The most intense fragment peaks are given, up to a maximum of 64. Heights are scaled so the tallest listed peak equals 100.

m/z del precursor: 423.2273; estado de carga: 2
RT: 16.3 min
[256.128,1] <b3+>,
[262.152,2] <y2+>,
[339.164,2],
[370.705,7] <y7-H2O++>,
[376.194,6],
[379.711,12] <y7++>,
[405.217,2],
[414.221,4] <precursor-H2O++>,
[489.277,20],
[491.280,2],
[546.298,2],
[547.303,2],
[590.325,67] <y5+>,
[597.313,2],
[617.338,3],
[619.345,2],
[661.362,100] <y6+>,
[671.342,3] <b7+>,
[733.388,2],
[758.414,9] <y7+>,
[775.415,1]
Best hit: SPAQLSSR
Conf.: confident, 99%
Elemental formula: C34H60N12O13 | Monoisotopic mass: 844.4403 Da | Share of listed intensity explained: 81% | Protein match: Nuclear receptor-binding protein 2 (A0A8D1DK77) | Species: Sus scrofa | Precursor neutral mass: 844.440 Da

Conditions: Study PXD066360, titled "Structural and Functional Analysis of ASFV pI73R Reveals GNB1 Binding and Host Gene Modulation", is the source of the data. The sample derives from Sus scrofa domesticus. The study characterises the African swine fever virus protein pI73R in wild boar lung cells. Cells overexpressing pI73R-GFP or GFP alone were compared by whole-proteome analysis, and GFP-trap affinity purification was used to map pI73R interactors in mock-infected and ASFV-infected cells. Sample details: strain: WSL (wild boar lung cell line); material: cells; genotype: overexpression of ASFV pI73R-GFP. The protein sample was treated with trypsin for digestion. MS instrument: timsTOF Pro.